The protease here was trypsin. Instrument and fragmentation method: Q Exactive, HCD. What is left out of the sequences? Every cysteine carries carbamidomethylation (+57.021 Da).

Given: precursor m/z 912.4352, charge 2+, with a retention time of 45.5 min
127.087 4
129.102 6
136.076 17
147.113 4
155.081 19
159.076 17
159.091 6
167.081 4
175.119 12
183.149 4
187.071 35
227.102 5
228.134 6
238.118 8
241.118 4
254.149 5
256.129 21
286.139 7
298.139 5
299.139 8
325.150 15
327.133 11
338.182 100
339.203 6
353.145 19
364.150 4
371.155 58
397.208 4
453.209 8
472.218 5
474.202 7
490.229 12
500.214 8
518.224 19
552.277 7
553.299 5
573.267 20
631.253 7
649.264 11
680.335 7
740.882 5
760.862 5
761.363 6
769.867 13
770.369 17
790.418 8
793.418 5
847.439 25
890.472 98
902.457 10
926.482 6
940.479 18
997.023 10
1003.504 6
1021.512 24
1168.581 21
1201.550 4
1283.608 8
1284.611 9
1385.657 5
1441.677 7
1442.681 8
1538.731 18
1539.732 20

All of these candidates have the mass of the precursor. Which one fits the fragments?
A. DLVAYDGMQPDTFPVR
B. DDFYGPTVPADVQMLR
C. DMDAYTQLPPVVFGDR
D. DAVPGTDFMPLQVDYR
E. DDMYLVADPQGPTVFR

D fits best. b and y ions matched to peaks: 1 for A, 1 for B, 1 for C, 15 for D and 1 for E.

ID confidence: 99%
Fragment annotation:
175.119: y_1
338.182: y_2
453.209: y_3
552.277: y_4
680.335: y_5
793.418: y_6
890.472: y_7
1021.512: y_8
1168.581: y_9
1283.608: y_10
1441.677: y_12
1538.731: y_13
769.867: y_13 2+
187.071: b_2
286.139: b_3
1003.504: y_8-H2O
760.862: y_13-H2O 2+
159.076: a_2
127.087: int PG-CO
155.081: int PG
228.134: int QV
238.118: int PGT-H2O
254.149: int VPG
256.129: int PGT
339.203: int PLQ
364.150: int TDF
371.155: int PGTD
518.224: int PGTDF
553.299: int PLQVD
649.264: int PGTDFM
136.076: immonium Y
761.363: y_13-H2O 2+ 13C
770.369: y_13 2+ 13C
1284.611: y_10 13C
1442.681: y_12 13C
1539.732: y_13 13C